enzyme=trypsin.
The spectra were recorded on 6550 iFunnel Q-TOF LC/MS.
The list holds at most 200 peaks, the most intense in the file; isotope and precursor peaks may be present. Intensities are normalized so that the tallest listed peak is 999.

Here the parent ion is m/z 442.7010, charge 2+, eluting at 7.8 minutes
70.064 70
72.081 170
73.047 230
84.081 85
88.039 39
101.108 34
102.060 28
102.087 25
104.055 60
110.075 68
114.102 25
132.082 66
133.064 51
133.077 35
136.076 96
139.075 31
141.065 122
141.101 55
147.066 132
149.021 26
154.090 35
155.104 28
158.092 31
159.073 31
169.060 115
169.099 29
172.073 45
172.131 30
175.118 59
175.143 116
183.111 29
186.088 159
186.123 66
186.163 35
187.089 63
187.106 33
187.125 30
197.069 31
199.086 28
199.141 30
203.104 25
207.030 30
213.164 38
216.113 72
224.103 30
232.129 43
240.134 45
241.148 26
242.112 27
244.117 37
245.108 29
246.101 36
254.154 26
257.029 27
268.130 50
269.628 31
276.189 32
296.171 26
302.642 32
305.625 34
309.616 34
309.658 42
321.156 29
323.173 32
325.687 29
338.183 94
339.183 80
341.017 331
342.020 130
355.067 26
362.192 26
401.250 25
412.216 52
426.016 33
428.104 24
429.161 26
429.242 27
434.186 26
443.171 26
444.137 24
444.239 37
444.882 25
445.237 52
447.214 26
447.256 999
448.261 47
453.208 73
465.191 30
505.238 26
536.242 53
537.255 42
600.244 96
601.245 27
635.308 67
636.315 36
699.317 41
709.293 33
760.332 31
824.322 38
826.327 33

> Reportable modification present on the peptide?
Yes. Modification entry: oxidation on M4.

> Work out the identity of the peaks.
- y1, 175.12
- y2, 338.18
- y3, 453.21
- y4, 600.24
- y5, 699.32
- b2, 186.09
- y2-NH3, 321.16
- b2-NH3, 169.06
- b3-NH3, 268.13
- a2, 158.09
- p-NH3 2+, 434.19
- imm. V, 72.08
- imm. D, 88.04
- imm. M, 104.06
- imm. Y, 136.08
- y4 isotope, 601.25

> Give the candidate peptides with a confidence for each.
ANVM[Oxidation]DYR
Assignment confidence: 0.99

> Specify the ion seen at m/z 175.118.
At m/z 175.118 the ion is y1, which denotes the last residue (R), charge 1+.